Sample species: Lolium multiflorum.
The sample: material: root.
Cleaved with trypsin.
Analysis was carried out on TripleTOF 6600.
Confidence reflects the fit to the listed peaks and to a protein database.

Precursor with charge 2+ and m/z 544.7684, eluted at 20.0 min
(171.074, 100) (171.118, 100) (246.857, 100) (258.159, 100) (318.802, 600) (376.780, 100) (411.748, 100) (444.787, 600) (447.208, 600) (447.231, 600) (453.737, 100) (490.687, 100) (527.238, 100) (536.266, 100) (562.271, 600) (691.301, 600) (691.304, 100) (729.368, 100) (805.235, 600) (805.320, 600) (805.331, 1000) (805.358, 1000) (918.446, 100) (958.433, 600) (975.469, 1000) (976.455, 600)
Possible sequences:
- LGINEDSANR - 99%
Modified residues: none
Precursor mass error: -3.3 ppm
Matched intensity: 47%
Bond coverage: 7 of 9
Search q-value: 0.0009
Protein's organism: Lolium multiflorum
Annotated peaks:
(171.074, 100)(n/a) (171.118, 100)(b2) (246.857, 100)(n/a) (258.159, 100)(n/a) (318.802, 600)(n/a) (376.780, 100)(n/a) (411.748, 100)(n/a) (444.787, 600)(n/a) (447.208, 600)(n/a) (447.231, 600)(y4) (453.737, 100)(n/a) (490.687, 100)(n/a) (527.238, 100)(n/a) (536.266, 100)(precursor-NH3 2+) (562.271, 600)(y5) (691.301, 600)(y6) (691.304, 100)(n/a) (729.368, 100)(b7) (805.235, 600)(n/a) (805.320, 600)(n/a) (805.331, 1000)(y7) (805.358, 1000)(n/a) (918.446, 100)(y8) (958.433, 600)(y9-NH3) (975.469, 1000)(y9) (976.455, 600)(n/a)